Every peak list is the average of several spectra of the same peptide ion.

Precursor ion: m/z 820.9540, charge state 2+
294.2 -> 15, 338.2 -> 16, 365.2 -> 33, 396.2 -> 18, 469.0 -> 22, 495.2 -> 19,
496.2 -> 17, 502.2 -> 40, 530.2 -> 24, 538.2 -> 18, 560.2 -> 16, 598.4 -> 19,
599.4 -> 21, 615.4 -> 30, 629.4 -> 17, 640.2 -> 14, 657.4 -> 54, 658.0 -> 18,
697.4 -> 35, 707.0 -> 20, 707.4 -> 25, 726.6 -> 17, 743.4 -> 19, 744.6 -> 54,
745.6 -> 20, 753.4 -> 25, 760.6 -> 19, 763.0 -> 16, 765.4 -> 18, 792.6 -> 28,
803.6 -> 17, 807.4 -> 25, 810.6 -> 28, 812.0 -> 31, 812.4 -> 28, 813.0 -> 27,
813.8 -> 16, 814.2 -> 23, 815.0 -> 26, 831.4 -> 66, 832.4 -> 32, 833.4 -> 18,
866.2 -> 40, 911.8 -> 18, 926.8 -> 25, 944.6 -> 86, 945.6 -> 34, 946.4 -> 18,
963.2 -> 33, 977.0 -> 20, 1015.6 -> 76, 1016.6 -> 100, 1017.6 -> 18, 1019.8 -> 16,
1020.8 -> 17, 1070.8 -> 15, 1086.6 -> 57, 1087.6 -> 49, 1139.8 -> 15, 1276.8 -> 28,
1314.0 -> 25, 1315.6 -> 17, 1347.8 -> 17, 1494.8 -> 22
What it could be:
1. DLVGGLAALSELHAFK, 99%
Modified residues: none; Elemental formula: C75H121N19O22; Protein: Hemoglobin subunit alpha (hbaa1, Q90487); Organism: Danio rerio; Residues the ladder does not order: D1-L2, G4-L6
Annotated peaks:
m/z 294.2: y(2) +FK
m/z 365.2: y(3) +A
m/z 502.2: y(4) +H
m/z 615.4: y(5) +L
m/z 744.6: y(6) +E
m/z 831.4: y(7) +S
m/z 944.6: y(8) +L
m/z 1015.6: y(9) +A
m/z 1086.6: y(10) +A
m/z 1314.0: y(13) +GGL
m/z 657.4: y(13)++
m/z 707.0: y(14)++ +V
m/z 697.4: b(8)
m/z 810.6: b(9) +L
m/z 1139.8: b(12) +SEL
m/z 1276.8: b(13) +H
m/z 1347.8: b(14) +A
m/z 1494.8: b(15) +F
m/z 792.6: b(9)-H2O
m/z 598.4: a(7) or y(5)-NH3
m/z 812.0: precursor-H2O++
m/z 745.6: y(6) iso1
m/z 832.4: y(7) iso1
m/z 945.6: y(8) iso1
m/z 1087.6: y(10) iso1

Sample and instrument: Material from Danio rerio was analysed. Fragmentation mode: CID. Fragment m/z values are accurate only to about 0.5.